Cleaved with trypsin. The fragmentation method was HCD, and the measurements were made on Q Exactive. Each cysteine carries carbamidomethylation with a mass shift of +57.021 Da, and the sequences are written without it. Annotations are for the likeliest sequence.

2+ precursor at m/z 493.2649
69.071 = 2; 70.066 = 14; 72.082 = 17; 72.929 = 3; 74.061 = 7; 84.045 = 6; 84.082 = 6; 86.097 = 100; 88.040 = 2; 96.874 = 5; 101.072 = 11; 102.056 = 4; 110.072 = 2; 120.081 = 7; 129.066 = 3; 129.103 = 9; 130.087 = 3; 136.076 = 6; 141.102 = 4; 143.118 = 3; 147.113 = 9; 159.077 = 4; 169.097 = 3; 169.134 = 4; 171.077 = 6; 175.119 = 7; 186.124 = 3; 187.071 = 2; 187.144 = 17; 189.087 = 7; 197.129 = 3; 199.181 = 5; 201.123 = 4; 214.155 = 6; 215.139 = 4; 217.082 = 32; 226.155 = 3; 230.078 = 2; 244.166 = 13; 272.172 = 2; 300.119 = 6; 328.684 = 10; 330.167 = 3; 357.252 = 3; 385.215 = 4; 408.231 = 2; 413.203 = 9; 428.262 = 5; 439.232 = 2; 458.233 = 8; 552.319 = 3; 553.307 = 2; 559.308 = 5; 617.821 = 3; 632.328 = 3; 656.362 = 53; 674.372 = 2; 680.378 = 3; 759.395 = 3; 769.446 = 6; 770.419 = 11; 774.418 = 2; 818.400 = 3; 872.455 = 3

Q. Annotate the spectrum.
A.
imm P	70.07
a1	74.06
imm K-NH3	84.08
imm L/I	86.10
imm D	88.04
y1-H2O	129.10
y1-NH3	130.09
y1	147.11
a2	189.09
b2	217.08
y2-H2O	226.16
y2	244.17
int(PSD)	300.12
y6²⁺	328.68
b3	330.17
y3	357.25
int(DIPS)	413.20
y5	559.31
y6	656.36
y7	769.45

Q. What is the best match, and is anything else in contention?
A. TDIPSDLPK, probability 0.99

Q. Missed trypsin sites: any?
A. No.

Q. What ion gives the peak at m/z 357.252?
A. The annotation at m/z 357.252 is y3, which stands for the last 3 residues (LPK), charge 1+.

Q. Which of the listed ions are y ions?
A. y1, y2, y3, y5, y6 and y7.